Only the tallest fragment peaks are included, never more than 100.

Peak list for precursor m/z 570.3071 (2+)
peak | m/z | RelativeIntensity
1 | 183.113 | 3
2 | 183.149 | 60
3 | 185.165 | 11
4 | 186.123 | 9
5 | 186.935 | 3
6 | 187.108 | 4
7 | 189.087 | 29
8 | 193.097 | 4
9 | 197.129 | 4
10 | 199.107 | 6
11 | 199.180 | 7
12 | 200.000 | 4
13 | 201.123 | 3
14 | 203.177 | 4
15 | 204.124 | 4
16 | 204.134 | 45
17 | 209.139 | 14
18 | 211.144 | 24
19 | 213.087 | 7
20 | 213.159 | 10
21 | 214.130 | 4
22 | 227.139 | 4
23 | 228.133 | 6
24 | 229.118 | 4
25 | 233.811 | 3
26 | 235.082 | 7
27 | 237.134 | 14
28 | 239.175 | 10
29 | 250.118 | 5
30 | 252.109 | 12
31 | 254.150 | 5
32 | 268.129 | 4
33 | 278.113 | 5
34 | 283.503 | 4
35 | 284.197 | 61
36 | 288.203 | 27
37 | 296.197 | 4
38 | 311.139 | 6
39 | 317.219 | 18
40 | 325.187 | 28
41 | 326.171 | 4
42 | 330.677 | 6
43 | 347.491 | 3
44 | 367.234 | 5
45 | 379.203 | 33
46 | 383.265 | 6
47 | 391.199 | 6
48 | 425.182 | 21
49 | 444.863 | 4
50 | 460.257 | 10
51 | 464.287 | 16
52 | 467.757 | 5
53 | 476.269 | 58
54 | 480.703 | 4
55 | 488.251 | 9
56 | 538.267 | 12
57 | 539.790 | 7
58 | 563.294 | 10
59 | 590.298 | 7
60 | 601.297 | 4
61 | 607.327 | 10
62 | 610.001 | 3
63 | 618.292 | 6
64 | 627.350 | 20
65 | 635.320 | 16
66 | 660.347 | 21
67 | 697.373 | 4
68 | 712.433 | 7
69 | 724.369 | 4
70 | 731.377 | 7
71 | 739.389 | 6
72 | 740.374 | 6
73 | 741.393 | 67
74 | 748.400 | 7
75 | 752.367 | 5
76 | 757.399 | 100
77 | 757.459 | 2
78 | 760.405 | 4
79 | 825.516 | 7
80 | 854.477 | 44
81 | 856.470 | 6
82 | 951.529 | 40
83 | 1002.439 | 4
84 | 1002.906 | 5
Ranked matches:
* TSPLNYFIGK (firm)
Molecular formula: C54H82N12O15 | Monoisotopic mass: 1138.6023 Da | Mass error: -2.3 ppm | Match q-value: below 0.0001 | Order not shown by the fragments: T1-S2, G9-K10
Marked peaks: 204.134 = y2 | 317.219 = y3 | 464.287 = y4 | 627.350 = y5 | 741.393 = y6 | 854.477 = y7 | 951.529 = y8 | 476.269 = y8++ | 189.087 = b2 | 186.123 = y2-H2O | 187.108 = y2-NH3 | 724.369 = y6-NH3 | 467.757 = y8-NH3++ | 268.129 = b3-H2O | 325.187 = internal PLN | 391.199 = internal LNY | 425.182 = internal NYF | 488.251 = internal PLNY | 538.267 = internal LNYF | 635.320 = internal PLNYF | 748.400 = internal PLNYFI
Probably mixed in: GILVPPGPFSR, charge 2, m/z 570.33; its peaks: 284.197 = b3 | 383.265 = b4 | 563.294 = y5 | 660.347 = y6 | 757.399 = y7 | 856.470 = y8

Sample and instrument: The sample was taken from Chlorobaculum tepidum TLS. Sample conditions: material: whole cell lysate; time: 40 hours post incubation. Proteolysis was carried out with trypsin. Fragmentation by HCD.